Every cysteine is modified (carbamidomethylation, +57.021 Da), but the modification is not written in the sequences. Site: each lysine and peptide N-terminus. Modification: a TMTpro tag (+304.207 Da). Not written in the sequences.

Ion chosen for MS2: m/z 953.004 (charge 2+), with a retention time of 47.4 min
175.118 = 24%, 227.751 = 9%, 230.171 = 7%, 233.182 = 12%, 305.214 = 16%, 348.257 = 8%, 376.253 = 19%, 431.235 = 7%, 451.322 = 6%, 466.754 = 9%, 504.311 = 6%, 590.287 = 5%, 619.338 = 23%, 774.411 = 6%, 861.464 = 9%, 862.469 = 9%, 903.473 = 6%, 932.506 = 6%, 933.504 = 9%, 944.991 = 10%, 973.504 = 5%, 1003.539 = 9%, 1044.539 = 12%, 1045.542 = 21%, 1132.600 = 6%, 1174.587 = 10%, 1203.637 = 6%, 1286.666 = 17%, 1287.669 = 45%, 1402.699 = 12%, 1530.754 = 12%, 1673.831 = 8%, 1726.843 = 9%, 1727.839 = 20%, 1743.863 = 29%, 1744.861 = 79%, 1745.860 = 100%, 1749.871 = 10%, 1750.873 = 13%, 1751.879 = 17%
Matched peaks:
175.12  y1
590.29  y5
774.41  y7
973.50  y9
1044.54  y10
1286.67  y12
376.25  b1
504.31  b2
619.34  b3
861.46  b5
932.51  b6
1003.54  b7
348.26  a1
305.21  intact tag
862.47  b5 M+1
Candidate: AQDLEAAQALAQSER (very strong)
Modified residues: only the fixed ones
Elemental formula: C73[13C]7H134N22[15N]2O29
Calculated mass: 1903.9924 Da
Matched intensity: 27%
Bond coverage: 9 of 14
Protein match: Unconventional myosin-Vb (MYO5B, Q9ULV0)
Location: 1434-1448
Organism: Homo sapiens
Observed mass: 1903.993 Da
Stretches of unproven order: L4-E5, A9-L10, A11-E14

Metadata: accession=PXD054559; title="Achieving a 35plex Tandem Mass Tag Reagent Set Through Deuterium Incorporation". Material from Homo sapiens was analysed. Conditions of this sample: material: cells. The protease used was trypsin. Spectra were acquired by HCD fragmentation.